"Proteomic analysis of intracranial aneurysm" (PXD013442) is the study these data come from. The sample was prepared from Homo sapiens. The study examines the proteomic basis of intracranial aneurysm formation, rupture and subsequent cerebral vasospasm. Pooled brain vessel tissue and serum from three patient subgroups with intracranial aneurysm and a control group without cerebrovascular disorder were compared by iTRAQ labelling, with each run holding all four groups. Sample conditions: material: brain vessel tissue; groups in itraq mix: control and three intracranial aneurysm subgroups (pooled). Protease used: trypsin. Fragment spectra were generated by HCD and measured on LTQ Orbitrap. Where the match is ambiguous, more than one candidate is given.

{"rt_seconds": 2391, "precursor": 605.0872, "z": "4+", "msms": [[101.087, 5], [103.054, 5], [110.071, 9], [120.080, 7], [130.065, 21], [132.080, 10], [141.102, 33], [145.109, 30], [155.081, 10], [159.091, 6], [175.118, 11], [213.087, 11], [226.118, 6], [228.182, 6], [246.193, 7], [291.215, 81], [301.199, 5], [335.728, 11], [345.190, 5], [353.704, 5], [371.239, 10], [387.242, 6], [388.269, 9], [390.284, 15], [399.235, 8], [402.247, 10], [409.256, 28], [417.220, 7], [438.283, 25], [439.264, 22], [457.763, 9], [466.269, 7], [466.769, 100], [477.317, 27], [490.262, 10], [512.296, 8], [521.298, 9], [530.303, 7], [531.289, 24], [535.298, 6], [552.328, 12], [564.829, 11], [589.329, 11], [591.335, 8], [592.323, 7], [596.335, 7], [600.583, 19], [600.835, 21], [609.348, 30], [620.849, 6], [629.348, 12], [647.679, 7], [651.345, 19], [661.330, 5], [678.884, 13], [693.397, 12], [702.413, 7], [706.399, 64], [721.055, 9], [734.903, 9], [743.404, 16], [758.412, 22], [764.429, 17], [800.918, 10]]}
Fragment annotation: 291.215 -> y1; 390.284 -> y2; 477.317 -> y3; 693.397 -> y5; 564.829 -> y7++; 629.348 -> y8++; 678.884 -> y9++; 743.404 -> y10++; 800.918 -> y11++; 409.256 -> b5++; 466.769 -> b6++; 531.289 -> b7++; 521.298 -> b10+++; 647.679 -> b13+++; 589.329 -> y4-NH3; 335.728 -> b4-H2O++; 457.763 -> b6-H2O++; 600.583 -> p-H2O++++; 600.835 -> p-NH3++++; 402.247 -> int. EK(itraq4); 145.109 -> tag ion
Plausible peptides:
* (itraq4)-LK(itraq4)GTEDEVEK(itraq4)YSESVK(itraq4) | 99%
Formula: C95[13C]12H177N23[15N]4O35
Theoretical neutral mass: 2416.3184 Da
Mass error: +0.5 ppm
Matched intensity: 48%
Observed mass: 2416.320 Da
Order taken from the database: L1-E5, S12-E13